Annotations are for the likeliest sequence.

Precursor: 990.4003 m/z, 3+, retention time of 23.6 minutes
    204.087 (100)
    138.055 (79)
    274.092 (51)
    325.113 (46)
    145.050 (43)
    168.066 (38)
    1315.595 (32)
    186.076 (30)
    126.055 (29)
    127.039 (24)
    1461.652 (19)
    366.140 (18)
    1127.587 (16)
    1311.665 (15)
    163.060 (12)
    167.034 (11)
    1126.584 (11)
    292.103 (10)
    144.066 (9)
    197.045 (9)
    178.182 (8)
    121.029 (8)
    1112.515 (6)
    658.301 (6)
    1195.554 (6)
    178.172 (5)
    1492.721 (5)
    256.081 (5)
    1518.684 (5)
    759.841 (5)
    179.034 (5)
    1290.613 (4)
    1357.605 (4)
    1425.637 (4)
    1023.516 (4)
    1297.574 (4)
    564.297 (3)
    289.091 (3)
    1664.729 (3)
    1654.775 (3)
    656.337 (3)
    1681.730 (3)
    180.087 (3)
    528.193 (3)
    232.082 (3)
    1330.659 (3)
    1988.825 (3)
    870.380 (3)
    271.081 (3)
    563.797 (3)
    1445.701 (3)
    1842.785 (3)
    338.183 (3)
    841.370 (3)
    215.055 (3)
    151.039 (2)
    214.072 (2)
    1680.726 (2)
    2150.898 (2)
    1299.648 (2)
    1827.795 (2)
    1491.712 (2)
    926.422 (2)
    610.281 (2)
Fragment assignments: {"y2 +YR": 338.183, "y7": 870.380, "ox HexNAc fragment": 138.055, "ox HexNAc fragment": 144.066, "ox HexNAc-2H2O": 168.066, "ox HexNAc-H2O": 186.076, "ox HexNAc": 204.087, "ox NeuAc-H2O": 274.092, "ox NeuAc": 292.103, "ox HexHexNAc": 366.140, "ox Hex2HexNAc": 528.193, "Y1++": 658.301, "Y2++": 759.841, "Y0": 1112.515, "Y1": 1315.595, "Y1+Fuc": 1461.652, "Y2": 1518.684, "Y2+Fuc": 1664.729, "Y3": 1680.726, "Y4": 1842.785, "Y3 isotope": 1681.730}
Likeliest peptide: KN[+1856.6556]ASNMEYR
Chance of being right: 90%
Mods: an N-glycan of composition HexNAc3Hex5Fuc1NeuAc1 on N2; Chemical formula: C116H189N19O68S; Precursor mass error: +5.2 ppm; Explained intensity: 56%; Bonds covered: 2 of 8; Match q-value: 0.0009; Neutral mass: 2968.179 Da

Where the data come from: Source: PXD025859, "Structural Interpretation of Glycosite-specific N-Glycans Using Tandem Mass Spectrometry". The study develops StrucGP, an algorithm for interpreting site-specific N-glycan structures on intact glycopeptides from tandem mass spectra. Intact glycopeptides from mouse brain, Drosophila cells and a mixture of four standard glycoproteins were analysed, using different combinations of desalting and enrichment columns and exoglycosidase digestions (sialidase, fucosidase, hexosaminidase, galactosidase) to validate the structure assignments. Experimental condition: organism: Mus musculus; material: brain; treatment: untreated; extract: MAX glycopeptide enrichment. Protein cleavage by trypsin. Which instrument and fragmentation? Orbitrap Fusion Lumos and HCD.